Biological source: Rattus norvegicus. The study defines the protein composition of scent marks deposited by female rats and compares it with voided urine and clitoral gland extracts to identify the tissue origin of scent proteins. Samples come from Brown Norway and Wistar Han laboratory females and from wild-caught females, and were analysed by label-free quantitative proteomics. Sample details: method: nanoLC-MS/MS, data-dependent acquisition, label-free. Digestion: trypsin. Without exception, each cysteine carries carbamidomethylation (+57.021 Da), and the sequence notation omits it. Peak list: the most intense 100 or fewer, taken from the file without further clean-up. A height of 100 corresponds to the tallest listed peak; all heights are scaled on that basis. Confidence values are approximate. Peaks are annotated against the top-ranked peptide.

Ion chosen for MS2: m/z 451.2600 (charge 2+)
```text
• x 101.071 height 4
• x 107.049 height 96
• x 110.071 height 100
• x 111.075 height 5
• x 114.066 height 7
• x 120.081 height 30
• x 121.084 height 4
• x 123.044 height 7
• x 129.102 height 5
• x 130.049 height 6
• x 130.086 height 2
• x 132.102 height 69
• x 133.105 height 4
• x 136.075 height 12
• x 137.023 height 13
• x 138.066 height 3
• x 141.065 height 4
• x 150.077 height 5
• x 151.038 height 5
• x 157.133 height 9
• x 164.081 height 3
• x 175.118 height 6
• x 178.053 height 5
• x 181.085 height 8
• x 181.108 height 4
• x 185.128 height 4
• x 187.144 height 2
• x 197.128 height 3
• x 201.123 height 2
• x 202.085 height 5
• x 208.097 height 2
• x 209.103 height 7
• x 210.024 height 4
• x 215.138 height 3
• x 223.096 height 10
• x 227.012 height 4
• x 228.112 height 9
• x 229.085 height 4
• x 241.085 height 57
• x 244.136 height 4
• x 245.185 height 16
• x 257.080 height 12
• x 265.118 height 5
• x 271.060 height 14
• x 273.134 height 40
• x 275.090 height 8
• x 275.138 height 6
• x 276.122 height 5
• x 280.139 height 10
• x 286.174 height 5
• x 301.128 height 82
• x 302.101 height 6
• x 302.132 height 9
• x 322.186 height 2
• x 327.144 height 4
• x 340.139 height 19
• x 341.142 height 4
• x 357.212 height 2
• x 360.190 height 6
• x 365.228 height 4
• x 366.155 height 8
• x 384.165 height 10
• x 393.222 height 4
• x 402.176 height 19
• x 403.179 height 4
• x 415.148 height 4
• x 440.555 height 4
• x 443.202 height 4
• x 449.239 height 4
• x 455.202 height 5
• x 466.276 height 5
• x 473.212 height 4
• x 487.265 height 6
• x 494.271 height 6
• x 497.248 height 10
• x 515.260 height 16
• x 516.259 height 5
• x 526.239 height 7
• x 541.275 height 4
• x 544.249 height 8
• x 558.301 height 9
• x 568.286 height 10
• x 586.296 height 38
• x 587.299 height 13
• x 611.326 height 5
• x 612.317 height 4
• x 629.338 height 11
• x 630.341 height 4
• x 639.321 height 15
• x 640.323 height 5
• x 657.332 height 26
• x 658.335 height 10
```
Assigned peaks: 110.071 (immonium H), 111.075 (immonium H isotope), 132.102 (y1), 133.105 (y1 isotope), 136.075 (immonium Y), 157.133 (int. IA-28), 185.128 (int. IA), 187.144 (int. TI-28), 197.128 (int. TI-18), 215.138 (int. TI), 245.185 (y2), 265.118 (int. YT), 273.134 (a2), 286.174 (int. TIA), 301.128 (b2), 302.132 (b2 isotope), 357.212 (int. TIAA), 384.165 (b3-18), 402.176 (b3), 403.179 (b3 isotope), 449.239 (int. YTIA), 487.265 (a4), 497.248 (b4-18), 515.260 (b4), 516.259 (b4 isotope), 558.301 (a5), 568.286 (b5-18), 586.296 (b5), 587.299 (b5 isotope), 629.338 (a6), 630.341 (a6 isotope), 639.321 (b6-18), 640.323 (b6-18 isotope), 657.332 (b6), 658.335 (b6 isotope)
Likeliest peptide: HYTIAALL
Estimated probability: 0.99
PTMs: none | Precursor error: -1.6 ppm | Matched intensity: 54% | Bonds covered: 6 of 7 | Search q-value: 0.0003 | Cleavage: one end was not made by the enzyme | Order not fixed by the main ion series: H1-Y2